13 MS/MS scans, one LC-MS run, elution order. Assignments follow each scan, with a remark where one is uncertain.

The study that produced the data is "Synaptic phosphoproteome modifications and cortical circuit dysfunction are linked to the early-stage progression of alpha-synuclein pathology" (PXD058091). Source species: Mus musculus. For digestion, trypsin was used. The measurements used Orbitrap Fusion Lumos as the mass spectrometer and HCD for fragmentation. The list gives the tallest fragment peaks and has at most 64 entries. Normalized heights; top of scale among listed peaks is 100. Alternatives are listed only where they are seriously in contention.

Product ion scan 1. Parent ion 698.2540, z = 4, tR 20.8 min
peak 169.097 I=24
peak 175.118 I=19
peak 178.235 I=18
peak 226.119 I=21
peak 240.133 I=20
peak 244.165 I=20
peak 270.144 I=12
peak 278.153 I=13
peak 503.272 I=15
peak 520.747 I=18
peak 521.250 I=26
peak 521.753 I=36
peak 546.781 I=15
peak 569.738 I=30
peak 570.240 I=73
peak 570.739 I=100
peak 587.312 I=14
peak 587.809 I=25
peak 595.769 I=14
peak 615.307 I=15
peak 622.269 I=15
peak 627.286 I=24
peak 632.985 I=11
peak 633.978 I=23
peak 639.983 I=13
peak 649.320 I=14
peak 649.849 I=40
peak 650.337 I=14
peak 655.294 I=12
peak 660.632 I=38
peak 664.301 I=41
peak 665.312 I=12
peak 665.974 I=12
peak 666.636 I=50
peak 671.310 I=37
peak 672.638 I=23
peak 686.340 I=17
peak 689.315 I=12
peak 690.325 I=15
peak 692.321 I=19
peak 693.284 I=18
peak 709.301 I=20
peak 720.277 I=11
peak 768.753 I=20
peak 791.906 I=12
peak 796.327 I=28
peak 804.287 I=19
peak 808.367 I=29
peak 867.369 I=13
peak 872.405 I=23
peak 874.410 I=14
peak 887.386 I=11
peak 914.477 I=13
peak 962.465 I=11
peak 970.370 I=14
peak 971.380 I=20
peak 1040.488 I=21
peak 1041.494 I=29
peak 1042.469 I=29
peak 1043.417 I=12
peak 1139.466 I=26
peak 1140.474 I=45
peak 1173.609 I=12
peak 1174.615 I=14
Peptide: RYESY(ph)GMHSDDDANSDASSAC(cam)SER (possible); else RY(ph)ESYGMHSDDDANSDASSAC(cam)SER (unlikely); else RYESYGMHS(ph)DDDANSDASSAC(cam)SER (unlikely)
Positional isomers that this scan does not fully resolve.
Species: Mus musculus
Observed mass: 2788.987 Da
Labelled peaks (first sequence): 175.118 = y(1), 622.269 = y(5), 709.301 = y(6), 796.327 = y(7), 867.369 = y(8), 768.753 = b(12) 2+, 804.287 = b(13) 2+

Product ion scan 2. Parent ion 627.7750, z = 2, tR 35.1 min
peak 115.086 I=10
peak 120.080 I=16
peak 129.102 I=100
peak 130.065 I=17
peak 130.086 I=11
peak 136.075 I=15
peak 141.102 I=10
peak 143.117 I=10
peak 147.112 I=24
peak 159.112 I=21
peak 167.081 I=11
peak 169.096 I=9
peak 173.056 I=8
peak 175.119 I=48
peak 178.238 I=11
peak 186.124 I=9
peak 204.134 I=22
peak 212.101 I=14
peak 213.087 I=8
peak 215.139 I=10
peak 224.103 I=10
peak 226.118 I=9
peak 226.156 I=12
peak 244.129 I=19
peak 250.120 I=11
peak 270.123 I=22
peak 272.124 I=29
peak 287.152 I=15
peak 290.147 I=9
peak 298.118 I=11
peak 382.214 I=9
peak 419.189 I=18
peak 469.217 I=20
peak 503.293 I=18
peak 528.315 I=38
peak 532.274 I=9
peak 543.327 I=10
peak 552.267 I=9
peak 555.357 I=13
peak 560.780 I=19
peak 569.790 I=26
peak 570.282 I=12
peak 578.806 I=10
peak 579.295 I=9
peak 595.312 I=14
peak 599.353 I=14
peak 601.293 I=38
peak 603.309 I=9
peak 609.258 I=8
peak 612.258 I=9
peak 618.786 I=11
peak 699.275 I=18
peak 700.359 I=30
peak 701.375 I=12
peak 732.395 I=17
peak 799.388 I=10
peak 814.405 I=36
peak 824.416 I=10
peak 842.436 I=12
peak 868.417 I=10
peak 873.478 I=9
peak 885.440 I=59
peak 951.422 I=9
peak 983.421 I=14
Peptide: DGVANVS(ph)IEDR (confident)
PTMs: phosphorylation on S7
Species: Mus musculus
Observed mass: 1253.535 Da
Order not shown by the fragments: D1-G2, A4-V6
Labelled peaks: 175.119 = y(1), 290.147 = y(2), 419.189 = y(3), 532.274 = y(4), 699.275 = y(5), 983.421 = y(8), 173.056 = b(2), 272.124 = b(3), 601.293 = y(5)-H3PO4, 700.359 = y(6)-H3PO4, 814.405 = y(7)-H3PO4, 885.440 = y(8)-H3PO4, 244.129 = a(3)

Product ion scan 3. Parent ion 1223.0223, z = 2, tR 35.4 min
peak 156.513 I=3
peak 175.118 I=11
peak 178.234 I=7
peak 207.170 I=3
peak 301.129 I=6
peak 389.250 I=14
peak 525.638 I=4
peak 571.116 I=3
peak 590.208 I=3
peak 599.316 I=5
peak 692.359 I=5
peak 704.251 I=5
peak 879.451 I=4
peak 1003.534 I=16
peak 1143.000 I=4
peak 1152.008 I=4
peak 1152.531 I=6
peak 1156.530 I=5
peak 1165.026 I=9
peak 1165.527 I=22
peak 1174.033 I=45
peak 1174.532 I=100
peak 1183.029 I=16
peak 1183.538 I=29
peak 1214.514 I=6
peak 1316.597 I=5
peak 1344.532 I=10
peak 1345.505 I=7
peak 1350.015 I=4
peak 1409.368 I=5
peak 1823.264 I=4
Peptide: YHC(cam)ENPASC(cam)RS(ph)PTLSTDTLR (probable)
PTMs: carbamidomethylation on C3, carbamidomethylation on C9 and phosphorylation on S11
Species: Mus musculus
Observed mass: 2444.030 Da
Order not shown by the fragments: Y1-H2, C3-E4, P6-S11, P12-L14, S15-D17, T18-L19
Labelled peaks: 175.118 = y(1), 389.250 = y(3), 692.359 = y(6), 1003.534 = y(9), 301.129 = b(2), 590.208 = b(4), 704.251 = b(5), 1152.531 = y(10)-H2O, 879.451 = y(16)-H3PO4 2+, 1344.532 = b(11)-H3PO4, 1174.033 = p-H3PO4 2+, 1214.514 = p-NH3 2+, 1174.532 = p-H3PO4 2+ M+1

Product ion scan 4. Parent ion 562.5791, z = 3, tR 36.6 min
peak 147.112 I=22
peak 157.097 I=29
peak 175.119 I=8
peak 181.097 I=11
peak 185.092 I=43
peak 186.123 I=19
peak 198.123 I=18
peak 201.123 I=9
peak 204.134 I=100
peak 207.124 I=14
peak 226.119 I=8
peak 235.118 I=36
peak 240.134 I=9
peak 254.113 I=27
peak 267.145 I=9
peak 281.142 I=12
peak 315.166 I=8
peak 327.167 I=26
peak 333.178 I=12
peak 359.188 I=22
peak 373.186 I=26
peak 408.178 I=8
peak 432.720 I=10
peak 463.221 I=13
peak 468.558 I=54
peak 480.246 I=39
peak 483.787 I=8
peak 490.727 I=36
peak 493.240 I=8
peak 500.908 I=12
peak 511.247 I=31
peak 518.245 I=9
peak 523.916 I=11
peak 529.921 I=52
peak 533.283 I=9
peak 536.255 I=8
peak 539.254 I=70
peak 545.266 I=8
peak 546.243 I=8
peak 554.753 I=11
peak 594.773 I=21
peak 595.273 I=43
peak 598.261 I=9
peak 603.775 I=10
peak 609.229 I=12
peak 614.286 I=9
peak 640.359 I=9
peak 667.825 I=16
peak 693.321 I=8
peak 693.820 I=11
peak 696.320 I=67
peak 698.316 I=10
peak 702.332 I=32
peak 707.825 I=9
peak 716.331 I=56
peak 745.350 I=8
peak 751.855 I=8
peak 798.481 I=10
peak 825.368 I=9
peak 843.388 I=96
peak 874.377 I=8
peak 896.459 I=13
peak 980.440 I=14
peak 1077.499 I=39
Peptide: SPS(ph)KEPHFTDFEGK (probable); else S(ph)PSKEPHFTDFEGK (unlikely)
Positional isomers that this scan does not fully resolve.
PTMs: phosphorylation on S3
Species: Mus musculus
Observed mass: 1684.715 Da
Order not shown by the fragments: S1-P2
Labelled peaks (first sequence): 147.112 = y(1), 204.134 = y(2), 333.178 = y(3), 480.246 = y(4), 595.273 = y(5), 696.320 = y(6), 843.388 = y(7), 980.440 = y(8), 490.727 = y(8) 2+, 1077.499 = y(9), 539.254 = y(9) 2+, 603.775 = y(10) 2+, 667.825 = y(11) 2+, 185.092 = b(2), 609.229 = b(5), 186.123 = y(2)-H2O, 315.166 = y(3)-H2O, 463.221 = y(4)-NH3, 825.368 = y(7)-H2O, 594.773 = y(10)-H2O 2+, 702.332 = y(12)-H3PO4 2+, 254.113 = b(3)-H3PO4, 511.247 = b(5)-H3PO4, 373.186 = b(7)-H3PO4 2+, 554.753 = b(10)-H3PO4 2+, 157.097 = a(2), 529.921 = p-H3PO4 3+, 207.124 = PH-CO internal, 235.118 = PH internal, 598.261 = PHFTD internal

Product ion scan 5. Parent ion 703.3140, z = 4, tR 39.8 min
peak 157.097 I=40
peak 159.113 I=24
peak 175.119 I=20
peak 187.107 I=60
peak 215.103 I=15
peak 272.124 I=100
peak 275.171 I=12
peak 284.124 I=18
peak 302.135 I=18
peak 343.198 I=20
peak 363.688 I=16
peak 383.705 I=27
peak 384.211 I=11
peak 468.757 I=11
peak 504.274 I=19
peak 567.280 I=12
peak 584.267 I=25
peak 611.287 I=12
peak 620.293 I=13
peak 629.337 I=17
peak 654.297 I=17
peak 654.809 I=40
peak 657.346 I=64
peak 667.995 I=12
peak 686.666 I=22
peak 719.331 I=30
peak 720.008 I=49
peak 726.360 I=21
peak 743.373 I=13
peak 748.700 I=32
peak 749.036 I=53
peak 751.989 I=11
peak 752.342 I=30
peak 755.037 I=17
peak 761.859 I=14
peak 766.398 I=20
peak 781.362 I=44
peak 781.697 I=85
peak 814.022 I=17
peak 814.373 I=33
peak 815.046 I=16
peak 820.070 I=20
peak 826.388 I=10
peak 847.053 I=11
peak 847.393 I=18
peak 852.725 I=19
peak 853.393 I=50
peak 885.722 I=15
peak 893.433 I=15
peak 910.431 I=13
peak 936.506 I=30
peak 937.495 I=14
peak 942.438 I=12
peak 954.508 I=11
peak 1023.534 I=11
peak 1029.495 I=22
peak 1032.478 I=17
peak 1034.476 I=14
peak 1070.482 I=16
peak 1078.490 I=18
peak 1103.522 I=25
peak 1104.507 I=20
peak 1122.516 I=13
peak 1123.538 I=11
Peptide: GVDVSVGSQHEDRKDS(ph)PIS(ph)PHFTR (likely); else GVDVSVGS(ph)QHEDRKDSPIS(ph)PHFTR (unlikely)
Positional isomers that this scan does not fully resolve.
Species: Mus musculus
Observed mass: 2809.227 Da
Labelled peaks (first sequence): 175.119 = y(1), 657.346 = y(5), 1034.476 = y(8), 751.989 = y(18) 3+, 814.022 = y(20) 3+, 847.053 = y(21) 3+, 157.097 = b(2), 272.124 = b(3), 726.360 = y(6)-H3PO4, 363.688 = y(6)-H3PO4 2+, 936.506 = y(8)-H3PO4, 468.757 = y(8)-H3PO4 2+, 1103.522 = y(9)-H3PO4, 942.438 = y(15)-H3PO4 2+, 1078.490 = b(11)-NH3, 284.124 = DVS-H2O internal, 302.135 = DVS internal, 343.198 = VSVG internal, 847.393 = y(21) 3+ M+1

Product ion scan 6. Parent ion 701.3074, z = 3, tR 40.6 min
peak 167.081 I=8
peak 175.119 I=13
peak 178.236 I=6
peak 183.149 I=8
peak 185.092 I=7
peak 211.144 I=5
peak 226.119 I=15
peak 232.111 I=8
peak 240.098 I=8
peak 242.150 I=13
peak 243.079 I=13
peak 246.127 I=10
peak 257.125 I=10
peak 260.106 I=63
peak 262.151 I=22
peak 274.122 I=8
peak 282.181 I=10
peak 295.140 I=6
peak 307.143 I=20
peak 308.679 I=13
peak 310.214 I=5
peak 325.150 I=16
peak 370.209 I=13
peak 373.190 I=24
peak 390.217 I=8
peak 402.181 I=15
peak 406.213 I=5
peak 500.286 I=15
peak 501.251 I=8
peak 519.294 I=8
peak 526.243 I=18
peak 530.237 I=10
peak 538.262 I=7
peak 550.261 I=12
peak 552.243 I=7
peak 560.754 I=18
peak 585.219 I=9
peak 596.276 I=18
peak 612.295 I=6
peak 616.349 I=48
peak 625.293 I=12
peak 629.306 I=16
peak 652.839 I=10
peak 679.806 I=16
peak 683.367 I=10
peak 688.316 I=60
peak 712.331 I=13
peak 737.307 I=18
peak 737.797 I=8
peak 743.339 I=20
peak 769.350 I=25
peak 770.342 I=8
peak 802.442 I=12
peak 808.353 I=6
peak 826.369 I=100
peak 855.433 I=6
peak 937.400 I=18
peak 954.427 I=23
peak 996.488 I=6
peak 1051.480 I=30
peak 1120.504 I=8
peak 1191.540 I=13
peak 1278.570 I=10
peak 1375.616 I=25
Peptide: VC(cam)LQQPSAS(ph)PQGGSSFESR (confident)
PTMs: carbamidomethylation on C2 and phosphorylation on S9
Species: Mus musculus
Observed mass: 2100.900 Da
Order not shown by the fragments: V1-C2, P6-S9, F16-E17
Labelled peaks: 175.119 = y(1), 262.151 = y(2), 538.262 = y(4), 625.293 = y(5), 712.331 = y(6), 769.350 = y(7), 826.369 = y(8), 954.427 = y(9), 1051.480 = y(10), 526.243 = y(10) 2+, 737.307 = y(14) 2+, 260.106 = b(2), 373.190 = b(3), 501.251 = b(4), 629.306 = b(5), 808.353 = y(8)-H2O, 937.400 = y(9)-NH3, 1120.504 = y(11)-H3PO4, 560.754 = y(11)-H3PO4 2+, 1191.540 = y(12)-H3PO4, 596.276 = y(12)-H3PO4 2+, 1278.570 = y(13)-H3PO4, 1375.616 = y(14)-H3PO4, 688.316 = y(14)-H3PO4 2+, 232.111 = a(2), 167.081 = PS-H2O internal, 185.092 = PS internal, 226.119 = QP internal, 242.150 = LQ internal, 246.127 = C(cam)L-CO internal, 257.125 = QQ internal, 274.122 = C(cam)L internal, 370.209 = LQQ internal, 402.181 = C(cam)LQ internal, 530.237 = C(cam)LQQ internal

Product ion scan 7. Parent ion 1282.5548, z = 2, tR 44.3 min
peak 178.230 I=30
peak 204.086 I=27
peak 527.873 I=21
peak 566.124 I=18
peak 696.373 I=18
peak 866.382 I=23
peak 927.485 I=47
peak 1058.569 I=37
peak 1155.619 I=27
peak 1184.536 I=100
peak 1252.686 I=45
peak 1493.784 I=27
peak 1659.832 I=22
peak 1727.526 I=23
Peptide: (ac)-MNSGT(ph)PPPS(ph)PSGPPPPPAPQPQAR (likely); else (ac)-MNS(ph)GTPPPS(ph)PSGPPPPPAPQPQAR (unlikely)
Positional isomers that this scan does not fully resolve.
Species: Mus musculus
Observed mass: 2563.095 Da
Labelled peaks (first sequence): 696.373 = y(6), 1058.569 = y(10), 1155.619 = y(11), 1252.686 = y(12), 1493.784 = y(15), 1659.832 = y(17)-H3PO4, 927.485 = y(19)-H3PO4 2+

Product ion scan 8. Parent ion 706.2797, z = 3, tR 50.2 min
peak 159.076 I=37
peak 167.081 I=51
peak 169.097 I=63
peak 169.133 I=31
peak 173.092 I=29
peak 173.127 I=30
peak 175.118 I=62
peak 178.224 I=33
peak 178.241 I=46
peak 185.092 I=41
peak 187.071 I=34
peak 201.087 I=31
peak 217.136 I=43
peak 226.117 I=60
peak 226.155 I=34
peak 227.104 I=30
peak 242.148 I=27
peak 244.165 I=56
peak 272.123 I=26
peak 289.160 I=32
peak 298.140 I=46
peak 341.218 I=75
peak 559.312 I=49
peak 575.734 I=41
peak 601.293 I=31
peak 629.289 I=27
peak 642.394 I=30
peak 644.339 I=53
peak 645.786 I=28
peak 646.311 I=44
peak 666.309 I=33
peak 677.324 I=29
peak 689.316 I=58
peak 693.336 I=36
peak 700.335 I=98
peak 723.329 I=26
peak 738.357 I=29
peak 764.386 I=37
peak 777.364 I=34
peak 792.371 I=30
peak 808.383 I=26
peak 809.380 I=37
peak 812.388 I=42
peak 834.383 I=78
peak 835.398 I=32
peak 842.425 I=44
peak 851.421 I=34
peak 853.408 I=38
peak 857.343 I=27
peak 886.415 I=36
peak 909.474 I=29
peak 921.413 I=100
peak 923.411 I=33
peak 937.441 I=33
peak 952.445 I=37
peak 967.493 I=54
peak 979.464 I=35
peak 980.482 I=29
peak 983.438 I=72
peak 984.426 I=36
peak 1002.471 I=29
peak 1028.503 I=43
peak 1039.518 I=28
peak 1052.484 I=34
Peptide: SATLS(ph)STES(ph)TASGMQDEVR (unlikely); else SATLS(ph)S(ph)TESTASGMQDEVR (unlikely); else SAT(ph)LSSTES(ph)TASGMQDEVR (unlikely); else SATLS(ph)STEST(ph)ASGMQDEVR (unlikely)
Positional isomers that this scan does not fully resolve.
Observed mass: 2115.817 Da
Labelled peaks (first sequence): 175.118 = y(1), 646.311 = y(5), 777.364 = y(6), 834.383 = y(7), 921.413 = y(8), 159.076 = b(2), 857.343 = b(8), 629.289 = y(5)-NH3

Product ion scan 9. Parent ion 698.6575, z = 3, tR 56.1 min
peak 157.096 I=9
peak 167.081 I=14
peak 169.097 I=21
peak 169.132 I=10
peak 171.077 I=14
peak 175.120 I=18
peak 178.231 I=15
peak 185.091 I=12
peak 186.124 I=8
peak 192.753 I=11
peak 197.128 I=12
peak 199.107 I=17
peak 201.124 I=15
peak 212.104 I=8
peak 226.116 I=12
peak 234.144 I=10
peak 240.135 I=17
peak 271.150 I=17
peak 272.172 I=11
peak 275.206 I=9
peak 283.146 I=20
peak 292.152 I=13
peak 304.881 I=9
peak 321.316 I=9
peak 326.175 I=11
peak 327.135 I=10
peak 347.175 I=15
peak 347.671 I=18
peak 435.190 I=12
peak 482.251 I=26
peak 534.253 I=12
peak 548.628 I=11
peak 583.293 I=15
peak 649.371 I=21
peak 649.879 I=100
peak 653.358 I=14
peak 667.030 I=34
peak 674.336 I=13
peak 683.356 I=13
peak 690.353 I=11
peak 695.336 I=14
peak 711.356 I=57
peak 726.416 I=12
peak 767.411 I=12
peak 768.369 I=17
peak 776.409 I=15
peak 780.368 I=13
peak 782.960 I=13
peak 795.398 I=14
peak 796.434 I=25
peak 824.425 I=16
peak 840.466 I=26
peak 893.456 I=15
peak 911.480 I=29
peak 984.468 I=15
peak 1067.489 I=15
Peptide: RNPNTQLSTS(ph)FDETYIK (likely); else RNPNTQLS(ph)TSFDETYIK (unlikely); else RNPNTQLST(ph)SFDETYIK (unlikely)
Positional isomers that this scan does not fully resolve.
Species: Mus musculus
Observed mass: 2092.951 Da
Labelled peaks (first sequence): 653.358 = y(5), 768.369 = y(6), 271.150 = b(2), 482.251 = b(4), 583.293 = b(5), 292.152 = b(5) 2+, 711.356 = b(6), 824.425 = b(7), 911.480 = b(8), 984.468 = y(8)-H3PO4, 283.146 = b(5)-H2O 2+, 347.175 = b(6)-H2O 2+, 347.671 = b(6)-NH3 2+, 893.456 = b(8)-H2O

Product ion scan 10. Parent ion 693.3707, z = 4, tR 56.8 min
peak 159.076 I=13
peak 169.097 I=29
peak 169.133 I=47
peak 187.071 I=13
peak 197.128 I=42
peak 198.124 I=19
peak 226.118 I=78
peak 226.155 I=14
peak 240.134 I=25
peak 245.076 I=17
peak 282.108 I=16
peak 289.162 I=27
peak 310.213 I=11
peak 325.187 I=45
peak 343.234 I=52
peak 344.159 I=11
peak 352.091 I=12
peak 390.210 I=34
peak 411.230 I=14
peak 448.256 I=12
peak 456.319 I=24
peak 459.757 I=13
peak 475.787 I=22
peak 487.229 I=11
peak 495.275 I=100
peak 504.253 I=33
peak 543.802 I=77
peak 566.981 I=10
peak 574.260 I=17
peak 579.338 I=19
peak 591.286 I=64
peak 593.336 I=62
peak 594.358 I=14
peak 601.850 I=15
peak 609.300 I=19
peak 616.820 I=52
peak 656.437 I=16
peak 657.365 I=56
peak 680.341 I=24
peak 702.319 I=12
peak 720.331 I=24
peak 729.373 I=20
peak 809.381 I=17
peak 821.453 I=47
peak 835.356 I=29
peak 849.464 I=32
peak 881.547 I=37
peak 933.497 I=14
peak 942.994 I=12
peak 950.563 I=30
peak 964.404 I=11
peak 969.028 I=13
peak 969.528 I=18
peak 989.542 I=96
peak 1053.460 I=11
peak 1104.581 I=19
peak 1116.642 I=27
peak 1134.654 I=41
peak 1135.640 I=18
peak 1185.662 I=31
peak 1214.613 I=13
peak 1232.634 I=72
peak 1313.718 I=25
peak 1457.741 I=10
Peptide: KLLEHAEPAPVQPQPSS(ph)PQTVLPVK (confident)
PTMs: phosphorylation on S17
Species: Mus musculus
Observed mass: 2769.454 Da
Order not shown by the fragments: K1-E7, P13-Q14, P15-S17, P18-Q19, T20-V21, P23-K25
Labelled peaks: 343.234 = y(3), 456.319 = y(4), 656.437 = y(6), 881.547 = y(8), 1232.634 = y(11), 616.820 = y(11) 2+, 1457.741 = y(13), 729.373 = y(13) 2+, 821.453 = b(7), 411.230 = b(7) 2+, 459.757 = b(8) 2+, 989.542 = b(9), 495.275 = b(9) 2+, 543.802 = b(10) 2+, 1185.662 = b(11), 593.336 = b(11) 2+, 1313.718 = b(12), 657.365 = b(12) 2+, 1214.613 = b(22) 2+, 950.563 = y(9)-H3PO4, 475.787 = y(9)-H3PO4 2+, 1134.654 = y(11)-H3PO4, 169.133 = b(3)-H2O 2+, 169.097 = PA internal, 197.128 = PV internal, 198.124 = QP-CO internal, 226.118 = QP internal, 310.213 = VLP internal, 325.187 = PVQ internal, 352.091 = PSS(ph) internal

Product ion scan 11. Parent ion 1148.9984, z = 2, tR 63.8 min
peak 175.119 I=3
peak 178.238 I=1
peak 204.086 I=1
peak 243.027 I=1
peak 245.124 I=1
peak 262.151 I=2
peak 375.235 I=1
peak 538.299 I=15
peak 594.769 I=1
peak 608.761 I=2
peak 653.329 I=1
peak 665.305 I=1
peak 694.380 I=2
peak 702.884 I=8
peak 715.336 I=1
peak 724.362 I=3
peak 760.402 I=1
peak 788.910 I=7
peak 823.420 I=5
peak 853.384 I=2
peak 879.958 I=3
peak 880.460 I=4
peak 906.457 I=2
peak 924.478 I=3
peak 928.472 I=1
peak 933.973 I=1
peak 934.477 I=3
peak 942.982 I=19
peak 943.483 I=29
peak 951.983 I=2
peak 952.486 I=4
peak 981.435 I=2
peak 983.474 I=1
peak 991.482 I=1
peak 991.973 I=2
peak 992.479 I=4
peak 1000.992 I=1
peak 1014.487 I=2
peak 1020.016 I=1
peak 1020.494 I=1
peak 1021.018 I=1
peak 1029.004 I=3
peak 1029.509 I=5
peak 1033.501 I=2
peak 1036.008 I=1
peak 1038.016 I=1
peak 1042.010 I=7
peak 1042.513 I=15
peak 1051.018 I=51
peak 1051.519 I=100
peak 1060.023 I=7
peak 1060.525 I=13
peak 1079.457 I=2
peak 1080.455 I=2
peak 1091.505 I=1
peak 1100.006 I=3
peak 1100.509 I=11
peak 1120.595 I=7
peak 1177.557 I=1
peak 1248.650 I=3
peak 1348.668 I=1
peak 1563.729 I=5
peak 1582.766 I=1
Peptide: T(ph)DGSIS(ph)GDRQPVTVADYISR (possible); else TDGS(ph)IS(ph)GDRQPVTVADYISR (unlikely); else T(ph)DGS(ph)ISGDRQPVTVADYISR (unlikely)
Positional isomers that this scan does not fully resolve.
Species: Mus musculus
Observed mass: 2295.982 Da
Labelled peaks (first sequence): 175.119 = y(1), 262.151 = y(2), 375.235 = y(3), 538.299 = y(4), 653.329 = y(5), 724.362 = y(6), 823.420 = y(7), 924.478 = y(8), 1120.595 = y(10), 1248.650 = y(11), 702.884 = y(12) 2+, 760.402 = y(13) 2+, 788.910 = y(14) 2+, 245.124 = y(2)-NH3, 906.457 = y(8)-H2O, 694.380 = y(12)-NH3 2+, 879.958 = y(16)-H3PO4 2+, 951.983 = y(18)-H3PO4 2+, 991.973 = y(18)-H2O 2+, 1100.006 = p-H3PO4 2+, 880.460 = y(16)-H3PO4 2+ M+1, 952.486 = y(18)-H3PO4 2+ M+1, 992.479 = y(18)-H2O 2+ M+1

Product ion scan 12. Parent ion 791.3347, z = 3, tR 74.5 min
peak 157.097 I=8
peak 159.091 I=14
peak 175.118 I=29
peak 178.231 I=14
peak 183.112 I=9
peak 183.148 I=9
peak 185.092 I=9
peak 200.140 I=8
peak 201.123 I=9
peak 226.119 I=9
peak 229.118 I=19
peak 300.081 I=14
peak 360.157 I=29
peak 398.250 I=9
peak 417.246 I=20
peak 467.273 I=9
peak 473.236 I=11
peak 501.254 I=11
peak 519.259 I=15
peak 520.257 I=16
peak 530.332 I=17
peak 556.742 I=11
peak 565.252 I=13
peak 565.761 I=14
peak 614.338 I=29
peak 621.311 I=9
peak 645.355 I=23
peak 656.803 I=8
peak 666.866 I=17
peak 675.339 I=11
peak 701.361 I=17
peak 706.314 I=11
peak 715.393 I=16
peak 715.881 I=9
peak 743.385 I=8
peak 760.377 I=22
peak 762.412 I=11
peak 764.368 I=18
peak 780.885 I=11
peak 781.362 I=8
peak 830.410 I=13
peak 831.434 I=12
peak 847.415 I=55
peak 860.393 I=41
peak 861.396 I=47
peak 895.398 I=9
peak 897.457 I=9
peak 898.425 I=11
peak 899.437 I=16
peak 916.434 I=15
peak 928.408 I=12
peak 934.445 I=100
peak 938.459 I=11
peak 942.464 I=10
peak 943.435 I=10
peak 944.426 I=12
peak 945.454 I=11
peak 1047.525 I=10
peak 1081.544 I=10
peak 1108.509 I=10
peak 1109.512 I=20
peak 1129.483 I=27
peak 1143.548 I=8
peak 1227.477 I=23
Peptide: RQLS(ph)FSEDS(ph)DLSSDDILER (probable)
PTMs: phosphorylation on S4 and phosphorylation on S9
Species: Mus musculus
Observed mass: 2370.982 Da
Order not shown by the fragments: R1-L3, F5-D10, L17-E18
Labelled peaks: 175.118 = y(1), 417.246 = y(3), 530.332 = y(4), 645.355 = y(5), 760.377 = y(6), 847.415 = y(7), 934.445 = y(8), 1047.525 = y(9), 398.250 = b(3), 565.252 = b(4), 916.434 = y(8)-H2O, 467.273 = b(4)-H3PO4, 614.338 = b(5)-H3PO4, 701.361 = b(6)-H3PO4, 830.410 = b(7)-H3PO4, 945.454 = b(8)-H3PO4, 1227.477 = b(10)-H3PO4, 183.112 = LS-H2O internal, 201.123 = LS internal, 229.118 = DL internal

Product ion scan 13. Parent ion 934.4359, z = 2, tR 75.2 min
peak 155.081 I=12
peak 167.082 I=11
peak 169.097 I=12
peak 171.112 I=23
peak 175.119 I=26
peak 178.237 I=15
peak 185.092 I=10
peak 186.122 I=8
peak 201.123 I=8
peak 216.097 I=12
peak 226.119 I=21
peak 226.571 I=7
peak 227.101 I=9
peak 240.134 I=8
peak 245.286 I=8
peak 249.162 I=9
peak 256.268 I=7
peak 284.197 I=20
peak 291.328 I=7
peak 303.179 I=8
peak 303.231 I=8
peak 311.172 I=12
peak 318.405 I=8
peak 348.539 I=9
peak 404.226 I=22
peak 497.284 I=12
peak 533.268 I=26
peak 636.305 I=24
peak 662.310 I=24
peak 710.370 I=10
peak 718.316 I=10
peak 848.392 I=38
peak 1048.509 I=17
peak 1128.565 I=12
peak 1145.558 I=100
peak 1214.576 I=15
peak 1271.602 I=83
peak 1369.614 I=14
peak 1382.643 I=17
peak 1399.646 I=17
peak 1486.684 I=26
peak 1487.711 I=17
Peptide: GLLSQGS(ph)PLSWEETQR (confident)
PTMs: phosphorylation on S7
Observed mass: 1866.857 Da
Order not shown by the fragments: G1-L2, S4-S7, L9-S10
Labelled peaks: 175.119 = y(1), 303.179 = y(2), 404.226 = y(3), 533.268 = y(4), 662.310 = y(5), 848.392 = y(6), 1048.509 = y(8), 1145.558 = y(9), 171.112 = b(2), 284.197 = b(3), 1214.576 = y(10)-H3PO4, 1271.602 = y(11)-H3PO4, 636.305 = y(11)-H3PO4 2+, 1486.684 = y(13)-H3PO4, 201.123 = LS internal, 216.097 = SQ internal